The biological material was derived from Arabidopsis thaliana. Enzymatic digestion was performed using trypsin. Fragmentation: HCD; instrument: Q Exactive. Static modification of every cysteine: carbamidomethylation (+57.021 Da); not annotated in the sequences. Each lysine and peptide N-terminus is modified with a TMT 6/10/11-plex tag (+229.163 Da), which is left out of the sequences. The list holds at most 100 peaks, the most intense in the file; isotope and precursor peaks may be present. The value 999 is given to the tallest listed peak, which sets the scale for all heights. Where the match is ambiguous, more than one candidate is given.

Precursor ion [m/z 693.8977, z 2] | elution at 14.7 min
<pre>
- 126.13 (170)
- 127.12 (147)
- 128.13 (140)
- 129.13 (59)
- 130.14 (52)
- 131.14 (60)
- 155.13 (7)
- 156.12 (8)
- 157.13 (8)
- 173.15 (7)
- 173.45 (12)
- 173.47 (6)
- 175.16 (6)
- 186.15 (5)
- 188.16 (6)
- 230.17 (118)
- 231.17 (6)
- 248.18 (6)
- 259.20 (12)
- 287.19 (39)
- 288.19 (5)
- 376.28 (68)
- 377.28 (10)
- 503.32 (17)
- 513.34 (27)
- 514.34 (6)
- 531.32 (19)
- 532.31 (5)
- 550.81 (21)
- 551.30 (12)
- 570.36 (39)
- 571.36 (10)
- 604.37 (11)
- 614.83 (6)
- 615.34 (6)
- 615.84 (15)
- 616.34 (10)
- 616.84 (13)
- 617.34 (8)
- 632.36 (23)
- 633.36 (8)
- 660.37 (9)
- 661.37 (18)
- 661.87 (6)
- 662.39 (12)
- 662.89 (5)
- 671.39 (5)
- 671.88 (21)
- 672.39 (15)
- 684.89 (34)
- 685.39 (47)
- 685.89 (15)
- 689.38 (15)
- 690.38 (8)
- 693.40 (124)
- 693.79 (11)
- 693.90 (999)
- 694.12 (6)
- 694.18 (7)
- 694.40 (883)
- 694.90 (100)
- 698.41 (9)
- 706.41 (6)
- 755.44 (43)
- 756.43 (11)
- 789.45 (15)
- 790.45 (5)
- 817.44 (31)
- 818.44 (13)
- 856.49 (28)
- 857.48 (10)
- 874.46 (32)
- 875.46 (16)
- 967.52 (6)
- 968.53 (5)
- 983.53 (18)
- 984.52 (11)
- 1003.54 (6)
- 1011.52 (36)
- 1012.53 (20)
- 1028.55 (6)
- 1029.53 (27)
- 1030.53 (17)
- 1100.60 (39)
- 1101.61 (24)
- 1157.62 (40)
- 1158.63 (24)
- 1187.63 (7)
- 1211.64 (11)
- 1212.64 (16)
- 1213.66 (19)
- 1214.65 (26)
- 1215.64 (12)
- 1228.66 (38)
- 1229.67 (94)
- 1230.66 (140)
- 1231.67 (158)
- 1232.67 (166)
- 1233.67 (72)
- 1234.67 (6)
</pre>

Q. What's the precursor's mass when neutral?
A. The neutral mass is 1385.781 Da, from (m/z − 1.00728) × 2.

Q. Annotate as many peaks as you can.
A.
126.13,reporter
127.12,reporter
128.13,reporter
129.13,reporter
130.14,reporter
131.14,reporter
230.17,intact tag
231.17,intact tag M+1
259.20,a1
287.19,b1
288.19,b1 M+1
376.28,y1
377.28,y1 M+1
503.32,a3
513.34,y2
514.34,y2 M+1
531.32,b3
532.31,b3 M+1
550.81,y8^2
551.30,y8^2 M+1
570.36,y3
571.36,y3 M+1
632.36,b4
633.36,b4 M+1
684.89,parent-H2O^2
685.39,parent-NH3^2
689.38,b5
690.38,b5 M+1
693.90,parent^2
694.40,parent^2 M+1
694.90,parent^2 M+2
698.41,y4
755.44,y5
789.45,a6
790.45,a6 M+1
817.44,b6
818.44,b6 M+1
856.49,y6
874.46,b7
875.46,b7 M+1
983.53,a8
984.52,a8 M+1
1003.54,y7
1011.52,b8
1012.53,b8 M+1
1100.60,y8
1101.61,y8 M+1

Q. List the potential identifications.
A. GPFTGQGHK 0.99